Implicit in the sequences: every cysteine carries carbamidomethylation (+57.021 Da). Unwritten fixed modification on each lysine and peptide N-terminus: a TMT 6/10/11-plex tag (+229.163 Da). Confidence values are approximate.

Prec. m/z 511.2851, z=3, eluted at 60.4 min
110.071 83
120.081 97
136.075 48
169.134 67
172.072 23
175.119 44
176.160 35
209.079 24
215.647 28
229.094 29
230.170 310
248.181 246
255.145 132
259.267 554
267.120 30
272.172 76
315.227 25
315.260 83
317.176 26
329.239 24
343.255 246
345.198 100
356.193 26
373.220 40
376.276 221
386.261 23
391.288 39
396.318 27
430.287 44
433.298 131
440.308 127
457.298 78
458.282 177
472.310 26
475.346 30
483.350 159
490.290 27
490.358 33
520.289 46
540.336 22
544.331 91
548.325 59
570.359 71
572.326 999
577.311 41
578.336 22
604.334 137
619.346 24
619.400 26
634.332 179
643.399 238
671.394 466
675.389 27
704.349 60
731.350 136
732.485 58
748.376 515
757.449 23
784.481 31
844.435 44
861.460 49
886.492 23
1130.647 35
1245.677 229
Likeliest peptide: DINVINGGFTPR
Confidence in the match: near certain
Not ruled out: none
PTMs: only the fixed ones
Chemical formula: C65[13C]4H111N18[15N]O20
Calculated mass: 1530.8357 Da
Precursor error: -1.5 ppm
Share of listed intensity explained: 55%
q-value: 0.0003
Protein's organism: Bacillus subtilis
Labelled peaks:
* 175.119 = y1
* 272.172 = y2
* 373.220 = y3
* 520.289 = y4
* 577.311 = y5
* 634.332 = y6
* 748.376 = y7
* 861.460 = y8
* 345.198 = b1
* 458.282 = b2
* 572.326 = b3
* 671.394 = b4
* 784.481 = b5
* 255.145 = y2-NH3
* 356.193 = y3-NH3
* 731.350 = y7-NH3
* 844.435 = y8-NH3
* 430.287 = a2
* 544.331 = a3
* 643.399 = a4
* 172.072 = int. NG
* 229.094 = int. NGG
* 120.081 = immonium F
* 230.170 = intact tag

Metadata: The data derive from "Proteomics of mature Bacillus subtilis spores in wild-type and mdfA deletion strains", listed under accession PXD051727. Organism: Bacillus subtilis PY79. Sample details: strain: PY79; material: mature spores; extract: high pH reversed-phase peptide fraction; fraction: 5. The protease here was trypsin. The data come from Orbitrap Fusion.